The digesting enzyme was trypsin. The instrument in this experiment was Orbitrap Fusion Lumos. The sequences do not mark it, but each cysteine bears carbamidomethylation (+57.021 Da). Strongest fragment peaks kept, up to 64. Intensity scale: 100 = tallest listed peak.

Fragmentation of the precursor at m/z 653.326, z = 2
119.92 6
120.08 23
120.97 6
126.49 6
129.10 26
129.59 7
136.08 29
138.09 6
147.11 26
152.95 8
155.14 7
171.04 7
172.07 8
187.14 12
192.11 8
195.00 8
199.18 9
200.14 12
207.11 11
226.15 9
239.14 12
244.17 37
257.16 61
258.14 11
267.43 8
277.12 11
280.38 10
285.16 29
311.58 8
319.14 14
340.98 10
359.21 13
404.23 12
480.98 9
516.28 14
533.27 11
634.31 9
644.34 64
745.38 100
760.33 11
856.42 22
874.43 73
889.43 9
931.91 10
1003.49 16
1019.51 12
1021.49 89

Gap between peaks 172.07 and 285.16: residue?
For a gap of 113.09, the match is leucine or isoleucine (L/I), with residue mass 113.08.

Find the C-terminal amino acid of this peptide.
K, that is, lysine.

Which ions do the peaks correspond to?
y1: 147.11
y2: 244.17
y6: 516.28
y8: 644.34
y9: 745.38
y10: 874.43
y11: 1021.49
b3: 172.07
b4: 285.16
y1-H2O: 129.10
y2-H2O: 226.15
y10-H2O: 856.42
y11-H2O: 1003.49
a4: 257.16
internal FE: 277.12
imm. F: 120.08

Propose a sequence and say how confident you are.
1. GGGLFETGAGGSAPK, high, 99%

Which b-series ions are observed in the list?
b3 and b4.

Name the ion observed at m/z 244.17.
m/z 244.17 is due to y2, that is, the last 2 residues (PK), charge 1+.

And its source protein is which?
Isocitrate dehydrogenase [NADP] (Fjoh_2181, A5FHV4), residues 573 to 587.

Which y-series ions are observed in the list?
y1, y2, y6, y8, y9, y10 and y11.